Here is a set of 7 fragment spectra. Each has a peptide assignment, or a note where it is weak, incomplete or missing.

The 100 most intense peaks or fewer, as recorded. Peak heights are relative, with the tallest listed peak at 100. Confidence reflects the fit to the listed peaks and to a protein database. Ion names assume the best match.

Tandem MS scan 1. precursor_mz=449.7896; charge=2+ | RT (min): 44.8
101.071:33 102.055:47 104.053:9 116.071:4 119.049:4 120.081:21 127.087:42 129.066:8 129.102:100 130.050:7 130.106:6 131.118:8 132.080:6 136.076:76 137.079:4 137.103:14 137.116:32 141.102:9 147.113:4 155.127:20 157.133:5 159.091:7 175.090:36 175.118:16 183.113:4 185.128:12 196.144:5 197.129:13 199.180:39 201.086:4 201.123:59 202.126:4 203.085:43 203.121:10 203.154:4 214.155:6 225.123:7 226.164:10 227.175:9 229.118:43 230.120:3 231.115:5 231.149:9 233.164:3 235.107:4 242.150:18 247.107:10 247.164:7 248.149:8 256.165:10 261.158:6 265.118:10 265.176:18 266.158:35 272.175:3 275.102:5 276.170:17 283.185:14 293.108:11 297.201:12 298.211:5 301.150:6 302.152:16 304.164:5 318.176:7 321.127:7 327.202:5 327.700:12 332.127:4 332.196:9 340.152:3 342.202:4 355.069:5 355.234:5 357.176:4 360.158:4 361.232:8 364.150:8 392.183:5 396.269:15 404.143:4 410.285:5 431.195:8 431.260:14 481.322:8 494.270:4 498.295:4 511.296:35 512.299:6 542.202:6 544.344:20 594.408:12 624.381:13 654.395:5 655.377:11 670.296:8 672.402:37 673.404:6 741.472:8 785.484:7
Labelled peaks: 101.071: imm(Q); 175.118: y1; 199.180: a2; 227.175: b2; 301.150: y2-NH3; 318.176: y2; 327.700: y5-H2O 2+; 355.234: b3; 431.260: y3; 544.344: y4; 654.395: y5-H2O; 655.377: y5-NH3; 672.402: y5; 673.404: y5 13C; 785.484: y6
Proposed sequence: LLQIIE(me)R
Reliability: toss-up
Not ruled out: none close
Measured neutral mass: 897.565 Da

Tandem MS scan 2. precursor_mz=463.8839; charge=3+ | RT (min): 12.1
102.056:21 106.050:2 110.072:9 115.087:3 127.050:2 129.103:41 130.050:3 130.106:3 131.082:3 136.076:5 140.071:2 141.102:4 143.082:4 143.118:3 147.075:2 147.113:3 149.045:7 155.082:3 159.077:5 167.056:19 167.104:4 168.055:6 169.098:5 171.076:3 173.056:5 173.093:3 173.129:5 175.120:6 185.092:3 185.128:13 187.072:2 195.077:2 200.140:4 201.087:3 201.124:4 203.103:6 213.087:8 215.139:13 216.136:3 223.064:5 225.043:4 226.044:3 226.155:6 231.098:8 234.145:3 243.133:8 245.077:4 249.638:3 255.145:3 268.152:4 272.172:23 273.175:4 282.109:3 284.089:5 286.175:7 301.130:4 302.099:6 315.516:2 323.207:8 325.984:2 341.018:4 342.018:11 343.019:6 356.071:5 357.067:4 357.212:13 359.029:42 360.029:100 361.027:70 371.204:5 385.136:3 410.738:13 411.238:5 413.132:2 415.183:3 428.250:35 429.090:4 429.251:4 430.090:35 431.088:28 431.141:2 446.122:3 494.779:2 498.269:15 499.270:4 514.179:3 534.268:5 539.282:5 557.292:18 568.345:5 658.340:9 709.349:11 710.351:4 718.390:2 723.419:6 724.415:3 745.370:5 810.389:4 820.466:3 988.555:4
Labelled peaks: 102.056: imm(E); 185.128: y1; 215.139: a2; 243.133: b2; 286.175: y2; 357.212: y3; 415.183: b4; 428.250: y4; 429.251: y4 13C; 539.282: y5-H2O; 557.292: y5; 658.340: y6; 745.370: y7
Proposed sequence: IEGDETSTEAATR(+10)
Reliability: near certain
Not ruled out: none close
Mods: a heavy SILAC label on R13; Error: +0.3 ppm; Matched intensity: 18%; Measured neutral mass: 1388.630 Da

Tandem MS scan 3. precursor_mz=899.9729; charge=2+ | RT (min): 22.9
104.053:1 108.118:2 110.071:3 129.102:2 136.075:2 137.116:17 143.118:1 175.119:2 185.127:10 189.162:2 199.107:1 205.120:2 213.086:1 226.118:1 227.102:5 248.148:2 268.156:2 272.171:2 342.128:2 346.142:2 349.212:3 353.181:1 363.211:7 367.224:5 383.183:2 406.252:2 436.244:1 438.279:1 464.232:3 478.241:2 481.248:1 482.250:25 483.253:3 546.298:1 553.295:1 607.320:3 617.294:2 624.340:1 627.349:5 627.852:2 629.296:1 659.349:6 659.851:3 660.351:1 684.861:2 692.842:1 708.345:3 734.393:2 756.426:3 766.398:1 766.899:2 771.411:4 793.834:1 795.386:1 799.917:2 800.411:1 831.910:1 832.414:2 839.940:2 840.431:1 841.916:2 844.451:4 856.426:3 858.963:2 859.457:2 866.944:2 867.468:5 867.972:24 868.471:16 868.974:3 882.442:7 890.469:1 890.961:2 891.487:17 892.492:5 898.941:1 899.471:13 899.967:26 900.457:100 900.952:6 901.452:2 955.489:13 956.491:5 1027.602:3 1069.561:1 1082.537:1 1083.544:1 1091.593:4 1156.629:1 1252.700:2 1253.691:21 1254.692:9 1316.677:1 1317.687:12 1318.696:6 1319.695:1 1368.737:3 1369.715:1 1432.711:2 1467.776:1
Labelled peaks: 104.053: imm(M); 185.127: y1; 268.156: b2; 342.128: internal DPE; 346.142: internal MVD; 349.212: b3-H2O; 363.211: internal PEK(+8); 367.224: b3; 478.241: y8 2+; 482.250: b4; 483.253: b4 13C; 546.298: y9 2+; 553.295: y5-CH4SO; 617.294: y5; 627.349: y11-CH4SO 2+; 627.852: y11-CH4SO 2+ 13C; 659.349: y11 2+; 659.851: y11 2+ 13C; 660.351: y11 2+ 13C2; 708.345: b6; 734.393: y13-CH4SO 2+; 766.398: y13 2+; 766.899: y13 2+ 13C; 799.917: y14-CH4SO 2+; 831.910: y14 2+; 832.414: y14 2+ 13C; 840.431: y7-H2O; 844.451: b7; 867.972: parent-CH4SO 2+; 868.471: parent-CH4SO 2+ 13C; 868.974: parent-CH4SO 2+ 13C2; 890.961: parent-H2O 2+; 891.487: y8-CH4SO; 892.492: y8-CH4SO 13C; 899.967: parent 2+; 955.489: y8; 956.491: y8 13C; 1027.602: y9-CH4SO; 1069.561: b9; 1091.593: y9; 1253.691: y11-CH4SO; 1254.692: y11-CH4SO 13C; 1317.687: y11; 1318.696: y11 13C; 1319.695: y11 13C2; 1432.711: y12; 1467.776: y13-CH4SO
Proposed sequence: K(+8)MVDPEK(+8)PQLGM(ox)IDR(+10)
Reliability: near certain
Not ruled out: none close
Mods: a heavy SILAC label on K1, a heavy SILAC label on K7, oxidation on M12 and a heavy SILAC label on R15; Error: -0.8 ppm; Matched intensity: 53%; Measured neutral mass: 1797.931 Da

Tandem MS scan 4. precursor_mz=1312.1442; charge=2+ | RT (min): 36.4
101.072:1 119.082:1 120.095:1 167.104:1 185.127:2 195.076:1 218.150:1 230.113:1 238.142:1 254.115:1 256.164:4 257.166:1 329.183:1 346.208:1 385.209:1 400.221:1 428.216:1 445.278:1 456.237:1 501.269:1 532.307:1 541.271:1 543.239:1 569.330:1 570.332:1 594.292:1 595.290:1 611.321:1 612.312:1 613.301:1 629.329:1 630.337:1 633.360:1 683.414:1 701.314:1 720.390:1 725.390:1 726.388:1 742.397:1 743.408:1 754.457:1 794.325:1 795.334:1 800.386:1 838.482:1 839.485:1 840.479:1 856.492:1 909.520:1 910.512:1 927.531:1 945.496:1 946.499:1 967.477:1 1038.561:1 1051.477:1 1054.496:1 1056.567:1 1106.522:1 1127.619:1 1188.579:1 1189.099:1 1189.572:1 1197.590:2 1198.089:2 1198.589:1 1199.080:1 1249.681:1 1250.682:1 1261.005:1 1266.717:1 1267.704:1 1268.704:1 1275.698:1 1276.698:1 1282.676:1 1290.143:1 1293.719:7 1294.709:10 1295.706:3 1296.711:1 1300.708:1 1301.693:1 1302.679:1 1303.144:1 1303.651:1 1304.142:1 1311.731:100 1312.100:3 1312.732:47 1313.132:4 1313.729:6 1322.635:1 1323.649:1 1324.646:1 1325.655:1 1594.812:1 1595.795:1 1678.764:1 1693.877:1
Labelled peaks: 101.072: imm(Q); 218.150: y2; 230.113: b2; 329.183: y3-NH3; 346.208: y3; 445.278: y4; 532.307: y5; 633.360: y6; 720.390: y7; 794.325: b8; 795.334: b8 13C; 945.496: y9; 946.499: y9 13C; 1051.477: b11; 1188.579: y25-H2O 2+; 1189.099: y25-NH3 2+; 1197.590: y25 2+; 1198.089: y25 2+ 13C; 1198.589: y25 2+ 13C2; 1199.080: y25 2+ 13C3; 1301.693: y13; 1303.144: parent-H2O 2+; 1303.651: parent-NH3 2+; 1304.142: parent-NH3 2+ 13C; 1322.635: b14; 1678.764: b18
Proposed sequence: TQPSSGVDSAVGTLPATSPQSTSVQAK + a sodium ion in place of a proton (+21.982 Da) (site open)
Reliability: very likely
Not ruled out: none close
Measured neutral mass: 2622.274 Da

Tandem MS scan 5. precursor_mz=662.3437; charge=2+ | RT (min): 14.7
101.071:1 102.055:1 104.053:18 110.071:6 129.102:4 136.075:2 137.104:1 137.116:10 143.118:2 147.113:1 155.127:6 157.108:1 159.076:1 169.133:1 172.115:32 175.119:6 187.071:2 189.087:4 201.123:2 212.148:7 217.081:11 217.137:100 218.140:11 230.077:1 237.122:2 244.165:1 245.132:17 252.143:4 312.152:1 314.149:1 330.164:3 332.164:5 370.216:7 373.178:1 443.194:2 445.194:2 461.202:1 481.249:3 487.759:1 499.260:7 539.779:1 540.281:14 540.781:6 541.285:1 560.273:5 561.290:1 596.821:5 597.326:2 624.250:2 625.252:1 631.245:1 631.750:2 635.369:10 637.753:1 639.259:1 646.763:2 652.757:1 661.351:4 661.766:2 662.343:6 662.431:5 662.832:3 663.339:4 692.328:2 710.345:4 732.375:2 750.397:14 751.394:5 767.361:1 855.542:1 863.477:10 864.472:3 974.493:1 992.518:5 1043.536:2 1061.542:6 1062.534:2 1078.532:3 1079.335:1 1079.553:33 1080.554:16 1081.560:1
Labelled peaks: 102.055: imm(E); 104.053: imm(M); 137.116: y1-H2O; 155.127: y1; 159.076: internal GT; 187.071: internal EG; 189.087: internal SE-CO; 201.123: internal IS; 212.148: y2; 217.081: internal SE; 217.137: a2; 218.140: a2 13C; 245.132: b2; 252.143: internal DK(+8); 312.152: internal ISE-H2O; 314.149: b3-H2O; 330.164: internal ISE; 332.164: b3; 370.216: y4; 443.194: b4-H2O; 445.194: internal SEID; 461.202: b4; 481.249: y5-H2O; 487.759: y9-H2O 2+; 499.260: y5; 540.281: y10 2+; 540.781: y10 2+ 13C; 541.285: y10 2+ 13C2; 596.821: y11 2+; 597.326: y11 2+ 13C; 635.369: y6; 662.343: parent 2+; 750.397: y7; 751.394: y7 13C; 863.477: y8; 992.518: y9; 1061.542: y10-H2O; 1079.553: y10; 1080.554: y10 13C; 1081.560: y10 13C2
Proposed sequence: MISEIDK(+8)EGTGK(+8)
Reliability: near certain
Not ruled out: none close
Mods: a heavy SILAC label on K7 and a heavy SILAC label on K12; Error: +0.4 ppm; Matched intensity: 75%; Measured neutral mass: 1322.673 Da

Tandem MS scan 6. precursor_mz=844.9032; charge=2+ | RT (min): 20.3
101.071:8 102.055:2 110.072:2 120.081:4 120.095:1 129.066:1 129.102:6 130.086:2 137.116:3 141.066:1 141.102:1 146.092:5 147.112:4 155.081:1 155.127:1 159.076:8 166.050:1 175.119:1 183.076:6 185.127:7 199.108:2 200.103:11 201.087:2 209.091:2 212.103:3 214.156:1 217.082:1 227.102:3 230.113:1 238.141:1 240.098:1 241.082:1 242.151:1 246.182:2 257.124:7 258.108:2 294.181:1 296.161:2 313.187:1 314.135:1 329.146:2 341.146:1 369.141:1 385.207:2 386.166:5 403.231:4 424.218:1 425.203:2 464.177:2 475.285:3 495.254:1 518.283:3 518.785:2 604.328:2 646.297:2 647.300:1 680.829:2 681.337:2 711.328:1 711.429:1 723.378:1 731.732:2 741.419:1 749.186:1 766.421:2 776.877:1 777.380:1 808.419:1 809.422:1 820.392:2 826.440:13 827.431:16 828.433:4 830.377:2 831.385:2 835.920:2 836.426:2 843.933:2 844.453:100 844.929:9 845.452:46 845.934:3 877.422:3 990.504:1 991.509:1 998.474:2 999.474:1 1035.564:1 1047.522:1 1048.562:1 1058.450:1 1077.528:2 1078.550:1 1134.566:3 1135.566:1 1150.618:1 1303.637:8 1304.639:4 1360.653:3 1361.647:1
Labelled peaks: 101.071: imm(Q); 102.055: imm(E); 129.102: y1-H2O; 130.086: y1-NH3; 147.112: y1; 183.076: b2-NH3; 200.103: b2; 246.182: y2; 329.146: b3; 475.285: y4; 604.328: y5; 680.829: y12 2+; 681.337: y12 2+ 13C; 877.422: y7; 990.504: y8; 991.509: y8 13C; 1047.522: y9; 1134.566: y10; 1135.566: y10 13C; 1360.653: y12; 1361.647: y12 13C
Proposed sequence: AQEPESGLSE(cam)ETQVK
Reliability: toss-up
Not ruled out: none close
Measured neutral mass: 1687.792 Da

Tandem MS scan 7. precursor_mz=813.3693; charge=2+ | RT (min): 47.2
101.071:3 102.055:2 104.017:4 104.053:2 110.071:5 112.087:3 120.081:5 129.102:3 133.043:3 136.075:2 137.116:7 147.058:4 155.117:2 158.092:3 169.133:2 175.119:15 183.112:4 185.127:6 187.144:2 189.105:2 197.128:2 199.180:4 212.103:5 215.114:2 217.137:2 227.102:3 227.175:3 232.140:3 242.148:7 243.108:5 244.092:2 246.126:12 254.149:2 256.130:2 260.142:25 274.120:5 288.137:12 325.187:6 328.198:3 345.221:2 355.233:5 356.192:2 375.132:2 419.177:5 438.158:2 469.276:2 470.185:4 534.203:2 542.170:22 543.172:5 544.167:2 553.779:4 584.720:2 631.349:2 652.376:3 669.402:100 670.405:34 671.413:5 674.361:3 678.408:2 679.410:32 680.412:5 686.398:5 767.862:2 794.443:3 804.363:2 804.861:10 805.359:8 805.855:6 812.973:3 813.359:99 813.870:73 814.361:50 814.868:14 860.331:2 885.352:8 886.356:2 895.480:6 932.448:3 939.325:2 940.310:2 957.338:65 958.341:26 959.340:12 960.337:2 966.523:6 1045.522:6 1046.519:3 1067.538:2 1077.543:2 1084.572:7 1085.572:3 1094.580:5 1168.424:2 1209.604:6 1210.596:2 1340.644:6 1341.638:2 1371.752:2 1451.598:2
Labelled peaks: 101.071: imm(Q); 104.053: imm(M); 112.087: imm(R-NH3); 133.043: a1; 158.092: y1-NH3; 175.119: y1; 199.180: internal IL-CO; 212.103: internal PN; 215.114: y2-NH3; 227.175: internal IL; 232.140: y2; 246.126: a2; 274.120: b2; 325.187: internal PNI; 328.198: y3-NH3; 345.221: y3; 438.158: internal D(na)QAT; 542.170: b4; 543.172: b4 13C; 652.376: y6-NH3; 669.402: y6; 670.405: y6 13C; 671.413: y6 13C2; 804.363: parent-H2O 2+; 804.861: parent-NH3 2+; 805.359: parent-NH3 2+ 13C; 805.855: parent-NH3 2+ 13C2; 939.325: b8-H2O; 940.310: b8-NH3; 957.338: b8; 958.341: b8 13C; 959.340: b8 13C2; 960.337: b8 13C3; 1067.538: y10-NH3; 1084.572: y10; 1085.572: y10 13C; 1168.424: b10
Proposed sequence: C(cam)LMDQATDPNILGR plus a sodium ion in place of a proton (+21.982 Da), site not determined
Reliability: very likely
Not ruled out: none close
Measured neutral mass: 1624.724 Da

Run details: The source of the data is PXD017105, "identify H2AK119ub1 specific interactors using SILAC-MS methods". The specimen is from Homo sapiens. SILAC-labelled 293T nuclear extract; pull-down with biotinylated H2A or H2AK119ub1 mononucleosomes on streptavidin beads; light and heavy eluates combined, in-gel digested; nano-LC-MS/MS on Easy nLC 1000 with Q Exactive. Recorded for this sample: strain: HEK293T; material: nuclear extract pull-down; extract: mononucleosome pull-down, in-gel digest; bait: H2AK119ub1 mononucleosome and unmodified H2A mononucleosome mixed. Proteins were cut into peptides with trypsin. The mass spectrometer used was Q Exactive, with HCD as the fragmentation method.